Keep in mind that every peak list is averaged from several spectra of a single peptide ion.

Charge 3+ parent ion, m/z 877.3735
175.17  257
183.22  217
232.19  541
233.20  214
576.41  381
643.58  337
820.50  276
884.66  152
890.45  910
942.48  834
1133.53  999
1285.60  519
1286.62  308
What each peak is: 175.17 -> y1+ | 232.19 -> y2+ | 576.41 -> y5+ | 643.58 -> b11++ | 890.45 -> y8+ | 942.48 -> b8+ | 1133.53 -> y10+ | 1285.60 -> b11+ | 1286.62 -> b11+ 13C
Sequence: EHNMPDAFLDDVINEADQDNDGR
How sure: fairly high
Calculated mass: 2629.0987 Da
Intensity explained: 86%
Bond coverage: 7 of 22

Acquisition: The sample analysed here came from Zea mays. Fragmentation | HCD. Fragment m/z values are accurate only to about 0.5.